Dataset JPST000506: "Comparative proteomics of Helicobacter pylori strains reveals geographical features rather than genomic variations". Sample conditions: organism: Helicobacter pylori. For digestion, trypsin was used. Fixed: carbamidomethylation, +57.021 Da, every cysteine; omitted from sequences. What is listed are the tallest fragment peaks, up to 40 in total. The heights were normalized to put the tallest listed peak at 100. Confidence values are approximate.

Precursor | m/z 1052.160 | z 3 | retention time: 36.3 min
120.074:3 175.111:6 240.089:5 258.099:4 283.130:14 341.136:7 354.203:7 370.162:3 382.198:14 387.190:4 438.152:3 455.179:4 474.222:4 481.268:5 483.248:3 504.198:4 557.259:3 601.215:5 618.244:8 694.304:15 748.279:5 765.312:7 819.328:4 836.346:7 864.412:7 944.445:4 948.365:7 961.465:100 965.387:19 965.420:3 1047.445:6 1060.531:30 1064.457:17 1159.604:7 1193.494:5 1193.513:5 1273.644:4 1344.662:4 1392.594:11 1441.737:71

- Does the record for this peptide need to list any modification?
  No modification to report.

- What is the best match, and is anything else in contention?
    NPENYFAEVEQAAFSPSNVVPGIGYSPDR (strong, 90%)

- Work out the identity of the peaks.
  y9 at 961.465 | y10 at 1060.531 | b8 at 965.387 | b9 at 1064.457 | y6 at 694.304 | b12 at 1392.594 | b5 at 618.244 | b7 at 836.346 | y11 at 1159.604 | b6 at 765.312 | b8-NH3 at 948.365 | y8 at 864.412 | b3 at 341.136 | b9-NH3 at 1047.445 | b5-NH3 at 601.215 | b10 at 1193.513 | b6-NH3 at 748.279 | b4 at 455.179 | b7-NH3 at 819.328 | y3 at 387.190 | y4 at 474.222 | y9-NH3 at 944.445 | y12 at 1273.644 | y3-NH3 at 370.162 | b4-NH3 at 438.152

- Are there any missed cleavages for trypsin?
  There are none.

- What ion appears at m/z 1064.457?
  The ion observed at m/z 1064.457 is b9. It represents the first 9 residues (NPENYFAEV), charge 1+.

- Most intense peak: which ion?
  The peak at m/z 961.465 is the ion y9, which here means the last 9 residues (PGIGYSPDR), charge 1+.